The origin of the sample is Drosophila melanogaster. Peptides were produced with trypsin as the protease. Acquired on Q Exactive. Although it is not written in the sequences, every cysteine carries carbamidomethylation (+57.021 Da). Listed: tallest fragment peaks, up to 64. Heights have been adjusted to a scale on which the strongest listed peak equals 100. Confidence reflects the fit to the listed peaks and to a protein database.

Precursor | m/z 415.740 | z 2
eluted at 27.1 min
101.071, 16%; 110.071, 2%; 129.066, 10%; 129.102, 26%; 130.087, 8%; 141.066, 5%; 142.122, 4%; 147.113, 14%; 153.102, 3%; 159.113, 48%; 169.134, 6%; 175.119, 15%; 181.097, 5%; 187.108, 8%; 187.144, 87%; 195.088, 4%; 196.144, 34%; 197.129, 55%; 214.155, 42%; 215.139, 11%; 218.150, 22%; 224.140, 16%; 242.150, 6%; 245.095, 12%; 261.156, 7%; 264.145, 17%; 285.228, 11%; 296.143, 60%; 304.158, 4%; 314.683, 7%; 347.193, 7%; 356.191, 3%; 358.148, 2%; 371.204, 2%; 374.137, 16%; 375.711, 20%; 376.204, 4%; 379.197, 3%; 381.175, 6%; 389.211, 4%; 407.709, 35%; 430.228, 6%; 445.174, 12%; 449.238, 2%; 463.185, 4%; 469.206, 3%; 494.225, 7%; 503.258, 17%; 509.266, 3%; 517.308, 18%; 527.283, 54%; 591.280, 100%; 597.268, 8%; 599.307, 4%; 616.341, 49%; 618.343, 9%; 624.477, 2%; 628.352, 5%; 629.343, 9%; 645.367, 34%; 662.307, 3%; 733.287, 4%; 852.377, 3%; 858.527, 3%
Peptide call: TIINQNK
P(correct): 0.99
Next best: -
Modified residues: none | Elemental formula: C35H63N11O12 | Intensity explained: 29% | Bond coverage: 5 of 6 | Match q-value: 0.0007
Peak labels:
101.071, 16% (Imm-Q); 110.071, 2% (?); 129.066, 10% (?); 129.102, 26% (y1-H2O); 130.087, 8% (y1-NH3); 141.066, 5% (?); 142.122, 4% (?); 147.113, 14% (y1); 153.102, 3% (?); 159.113, 48% (?); 169.134, 6% (?); 175.119, 15% (?); 181.097, 5% (?); 187.108, 8% (?); 187.144, 87% (a2); 195.088, 4% (?); 196.144, 34% (?); 197.129, 55% (b2-H2O); 214.155, 42% (?); 215.139, 11% (b2); 218.150, 22% (?); 224.140, 16% (?); 242.150, 6% (?); 245.095, 12% (?); 261.156, 7% (y2); 264.145, 17% (?); 285.228, 11% (?); 296.143, 60% (?); 304.158, 4% (?); 314.683, 7% (?); 347.193, 7% (?); 356.191, 3% (internal INQ); 358.148, 2% (?); 371.204, 2% (y3-H2O); 374.137, 16% (?); 375.711, 20% (?); 376.204, 4% (?); 379.197, 3% (?); 381.175, 6% (?); 389.211, 4% (y3); 407.709, 35% (?); 430.228, 6% (?); 445.174, 12% (?); 449.238, 2% (?); 463.185, 4% (?); 469.206, 3% (?); 494.225, 7% (?); 503.258, 17% (y4); 509.266, 3% (?); 517.308, 18% (?); 527.283, 54% (?); 591.280, 100% (?); 597.268, 8% (?); 599.307, 4% (?); 616.341, 49% (y5); 618.343, 9% (?); 624.477, 2% (?); 628.352, 5% (?); 629.343, 9% (?); 645.367, 34% (?); 662.307, 3% (?); 733.287, 4% (?); 852.377, 3% (?); 858.527, 3% (?)